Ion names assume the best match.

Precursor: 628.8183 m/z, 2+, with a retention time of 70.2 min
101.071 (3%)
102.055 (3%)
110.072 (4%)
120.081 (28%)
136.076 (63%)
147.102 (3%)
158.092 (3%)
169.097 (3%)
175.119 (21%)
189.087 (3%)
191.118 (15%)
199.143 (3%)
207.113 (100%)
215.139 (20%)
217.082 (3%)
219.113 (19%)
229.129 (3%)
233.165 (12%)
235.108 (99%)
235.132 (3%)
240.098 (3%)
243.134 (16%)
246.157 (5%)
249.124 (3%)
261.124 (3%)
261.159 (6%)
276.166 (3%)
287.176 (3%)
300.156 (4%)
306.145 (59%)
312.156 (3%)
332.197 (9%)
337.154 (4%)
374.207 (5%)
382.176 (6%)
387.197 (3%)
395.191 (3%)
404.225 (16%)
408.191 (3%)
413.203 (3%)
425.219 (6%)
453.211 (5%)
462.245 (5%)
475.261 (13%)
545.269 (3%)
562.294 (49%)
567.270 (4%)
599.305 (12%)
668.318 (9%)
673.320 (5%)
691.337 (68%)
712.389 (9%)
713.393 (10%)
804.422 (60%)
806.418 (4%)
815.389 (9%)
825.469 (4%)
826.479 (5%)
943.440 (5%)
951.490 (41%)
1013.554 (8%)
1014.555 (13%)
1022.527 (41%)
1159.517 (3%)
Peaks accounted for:
175.119 → y1
246.157 → y2
404.225 → y4
475.261 → y5
562.294 → y6
691.337 → y7
804.422 → y8
951.490 → y9
1022.527 → y10
235.108 → b2
306.145 → b3
453.211 → b4
158.092 → y1-NH3
229.129 → y2-NH3
387.197 → y4-NH3
545.269 → y6-NH3
673.320 → y7-H2O
207.113 → a2
425.219 → a4
189.087 → internal-ES-CO
191.118 → internal-AF-CO
215.139 → internal-LE-CO
217.082 → internal-ES
219.113 → internal-AF
233.165 → internal-FL-CO
243.134 → internal-LE
261.159 → internal-FL
332.197 → internal-AFL
382.176 → internal-YAF
102.055 → Imm-E
120.081 → Imm-F
136.076 → Imm-Y
ID: AYAFLESAGTAR - 99%
Mods: none
Calculated mass: 1255.6197 Da
Precursor error: +1.9 ppm
Explained intensity: 84%
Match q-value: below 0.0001
From protein: Calx-beta domain-containing protein (CHLRE_11g479600v5, A0A2K3D8M1)
Protein's organism: Chlamydomonas reinhardtii
Residues the ladder does not order: A1-Y2, G9-T10

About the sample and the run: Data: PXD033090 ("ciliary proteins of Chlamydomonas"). Species sampled: Chlamydomonas reinhardtii. Cilia isolated by pH shock deciliation and sucrose gradient; RIPA lysis, acetone precipitation, reduction/alkylation, trypsin digestion in SDC; nano-LC C18 (EASY-nLC1200) on Q Exactive HF-X, DDA top 20 HCD; label-free quantification. The sample: strain: 21gr (CC-1690, mt+); genotype: wild type; material: cilia. Digestion protease: trypsin. The data were collected using HCD fragmentation.